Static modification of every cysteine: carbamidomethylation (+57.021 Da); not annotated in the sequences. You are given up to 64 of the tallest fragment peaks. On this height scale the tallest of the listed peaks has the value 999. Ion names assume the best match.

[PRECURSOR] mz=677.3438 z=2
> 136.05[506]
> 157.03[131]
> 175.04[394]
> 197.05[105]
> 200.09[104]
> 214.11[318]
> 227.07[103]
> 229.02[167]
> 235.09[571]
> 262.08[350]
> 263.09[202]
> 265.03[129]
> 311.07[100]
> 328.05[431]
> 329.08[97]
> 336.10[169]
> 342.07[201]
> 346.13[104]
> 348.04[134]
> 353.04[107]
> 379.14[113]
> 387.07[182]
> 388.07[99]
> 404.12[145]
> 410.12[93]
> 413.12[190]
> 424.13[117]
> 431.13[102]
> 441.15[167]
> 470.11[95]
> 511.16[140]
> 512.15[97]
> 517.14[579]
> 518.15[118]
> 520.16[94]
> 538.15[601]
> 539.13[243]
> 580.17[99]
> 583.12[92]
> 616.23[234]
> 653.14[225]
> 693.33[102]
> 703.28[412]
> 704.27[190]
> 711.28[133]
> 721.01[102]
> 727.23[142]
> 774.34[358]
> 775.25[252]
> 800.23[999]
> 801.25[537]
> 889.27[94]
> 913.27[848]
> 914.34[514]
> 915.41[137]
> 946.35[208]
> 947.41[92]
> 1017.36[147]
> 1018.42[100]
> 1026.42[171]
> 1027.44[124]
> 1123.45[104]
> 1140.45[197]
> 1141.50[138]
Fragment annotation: 157.03: y1-H2O, 175.04: y1, 197.05: b2-NH3, 214.11: b2, 262.08: y2, 311.07: b3-NH3, 328.05: b3, 413.12: a4, 424.13: b4-NH3, 441.15: b4, 520.16: y4-H2O, 538.15: y4, 539.13: y4 iso1, 653.14: y5, 800.23: y6, 801.25: y6 iso1, 913.27: y7, 914.34: y7 iso1, 946.35: b8-NH3, 947.41: b8-NH3 iso1, 1026.42: y8, 1027.44: y8 iso1, 1123.45: y9-NH3, 1140.45: y9, 1141.50: y9 iso1
Proposed sequence: VNNLIFDFESR
Est. probability: 99%
Mods: none | Elemental formula: C61H92N16O19 | Calculated monoisotopic mass: 1352.6725 Da | Precursor mass error: +0.4 ppm | Intensity explained: 52% | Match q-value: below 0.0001 | Organism: Trichodesmium erythraeum | Neutral mass: 1352.673 Da

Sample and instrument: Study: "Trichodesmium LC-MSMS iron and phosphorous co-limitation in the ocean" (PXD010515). The sample originates from Trichodesmium erythraeum IMS101. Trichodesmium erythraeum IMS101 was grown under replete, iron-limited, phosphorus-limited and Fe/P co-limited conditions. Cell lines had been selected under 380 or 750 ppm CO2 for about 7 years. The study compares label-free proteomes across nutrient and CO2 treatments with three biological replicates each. Sample details: strain: IMS101. Peptides were produced with trypsin as the protease. Measurements were performed with Orbitrap Fusion as the instrument. Expect fragment mass errors of up to 0.5 m/z.